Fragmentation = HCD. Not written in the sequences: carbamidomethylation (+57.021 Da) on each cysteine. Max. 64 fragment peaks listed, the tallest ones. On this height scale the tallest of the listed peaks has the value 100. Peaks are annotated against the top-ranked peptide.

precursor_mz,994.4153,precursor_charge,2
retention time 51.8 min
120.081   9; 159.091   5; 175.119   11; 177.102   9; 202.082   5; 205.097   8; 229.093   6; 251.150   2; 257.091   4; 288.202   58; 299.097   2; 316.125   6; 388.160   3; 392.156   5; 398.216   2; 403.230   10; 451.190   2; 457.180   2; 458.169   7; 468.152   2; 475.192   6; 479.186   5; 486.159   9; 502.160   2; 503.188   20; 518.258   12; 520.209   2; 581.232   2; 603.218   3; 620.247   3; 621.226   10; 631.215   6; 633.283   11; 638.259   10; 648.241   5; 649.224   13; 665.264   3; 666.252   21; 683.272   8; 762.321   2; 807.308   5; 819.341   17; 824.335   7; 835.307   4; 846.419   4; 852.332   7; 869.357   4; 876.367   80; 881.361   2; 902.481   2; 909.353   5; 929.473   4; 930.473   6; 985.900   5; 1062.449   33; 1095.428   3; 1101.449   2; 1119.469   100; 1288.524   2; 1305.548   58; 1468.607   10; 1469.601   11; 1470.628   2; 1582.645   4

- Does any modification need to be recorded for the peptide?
  Nope.

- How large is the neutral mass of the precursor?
  It is 1986.816 Da, since (m/z − 1.00728) × 2 gives that value.

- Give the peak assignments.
  1119.469	y10
876.367	y8
1305.548	y11
288.202	y2
1062.449	y9
666.252	b6-NH3
503.188	b5-NH3
819.341	y7
518.258	y4
175.119	y1
633.283	y5
1469.601	y12 isotope
403.230	y3
1468.607	y12
120.081	immonium F
177.102	a2
683.272	b6
205.097	b2
852.332	b7-NH3
316.125	internal SNN
229.093	internal NN
202.082	internal SN
159.091	immonium W
479.186	internal SNNY
392.156	internal NNY
985.900	precursor-NH3^2+
909.353	b8-NH3
1582.645	y13
869.357	b7
388.160	b4-H2O
665.264	b6-H2O
1095.428	b9-NH3
520.209	b5
1101.449	y10-H2O
1288.524	y11-NH3
762.321	y6

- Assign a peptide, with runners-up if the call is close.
  GFSNNYWGWGGEDDDLR
Probability: 99%

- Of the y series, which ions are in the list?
  y1, y2, y3, y4, y5, y6, y7, y8, y9, y10, y11, y12 and y13.

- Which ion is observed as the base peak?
  The peak at m/z 1119.469 comes from y10, that is, the last 10 residues (GWGGEDDDLR), charge 1+.

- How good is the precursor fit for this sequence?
  Expected m/z 994.4139; deviation +1.4 ppm.